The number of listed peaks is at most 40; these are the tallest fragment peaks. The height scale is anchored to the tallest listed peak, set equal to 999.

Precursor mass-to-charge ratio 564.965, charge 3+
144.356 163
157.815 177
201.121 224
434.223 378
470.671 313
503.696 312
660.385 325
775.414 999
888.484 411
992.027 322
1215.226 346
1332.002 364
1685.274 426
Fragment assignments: {"y4": 434.223, "y6": 660.385, "y7": 775.414}
Candidates, best first:
  QDIWYVIDLLTGEK	weak
Observed mass: 1691.873 Da

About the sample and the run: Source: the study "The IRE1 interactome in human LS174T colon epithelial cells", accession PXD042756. The sample analysed here came from Homo sapiens. Affinity purification mass spectrometry in LS174T colon epithelial cells compared interaction partners of FLAG-tagged IRE1beta and IRE1alpha against empty-vector control cells. Transgene expression was induced with doxycycline, with three pulldown repeats per condition. The sample: strain: LS174T; material: colon epithelial cell line. Enzymatic digestion was performed using trypsin. MS used: Q Exactive. Peaks come from MaxQuant's processed lists, in which most multiply charged fragments are given as 1+.